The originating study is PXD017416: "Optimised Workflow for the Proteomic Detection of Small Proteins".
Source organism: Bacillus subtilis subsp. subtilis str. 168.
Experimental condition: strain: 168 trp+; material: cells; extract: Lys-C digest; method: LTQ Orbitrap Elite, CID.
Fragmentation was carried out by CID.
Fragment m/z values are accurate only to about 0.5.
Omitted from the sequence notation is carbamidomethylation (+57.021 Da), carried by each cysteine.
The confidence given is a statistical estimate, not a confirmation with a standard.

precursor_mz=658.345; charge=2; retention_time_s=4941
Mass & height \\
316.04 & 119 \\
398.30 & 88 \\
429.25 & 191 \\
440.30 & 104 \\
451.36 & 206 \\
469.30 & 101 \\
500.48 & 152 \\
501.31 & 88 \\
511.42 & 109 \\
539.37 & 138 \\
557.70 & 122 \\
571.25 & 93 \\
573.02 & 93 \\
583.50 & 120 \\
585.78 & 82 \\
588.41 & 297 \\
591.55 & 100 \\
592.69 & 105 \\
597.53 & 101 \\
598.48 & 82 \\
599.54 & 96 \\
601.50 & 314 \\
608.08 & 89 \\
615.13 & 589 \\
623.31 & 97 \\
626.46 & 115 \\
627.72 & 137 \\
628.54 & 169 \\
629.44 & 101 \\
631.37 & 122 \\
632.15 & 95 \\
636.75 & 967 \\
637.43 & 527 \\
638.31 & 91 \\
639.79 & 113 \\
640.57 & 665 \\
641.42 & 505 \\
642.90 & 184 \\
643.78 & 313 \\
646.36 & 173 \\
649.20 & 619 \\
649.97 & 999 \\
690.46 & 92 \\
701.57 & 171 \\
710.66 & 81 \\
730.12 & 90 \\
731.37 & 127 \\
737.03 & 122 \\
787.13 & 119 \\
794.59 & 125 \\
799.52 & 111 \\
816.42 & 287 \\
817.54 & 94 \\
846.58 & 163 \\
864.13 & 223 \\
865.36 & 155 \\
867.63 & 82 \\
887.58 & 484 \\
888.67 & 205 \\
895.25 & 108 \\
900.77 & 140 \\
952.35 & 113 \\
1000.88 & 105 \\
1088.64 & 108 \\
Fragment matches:
y3 451.36
y4 588.41
y5 701.57
y6 816.42
y7 887.58
y10++ 601.50
b3 316.04
b4 429.25
b6 615.13
y6-NH3 799.52
precursor-H2O++ 649.20
y6 M+1 817.54
y7 M+1 888.67
Proposed peptide: (carb)-ASNLADIHYIR (80%); alternatively anything else (20%)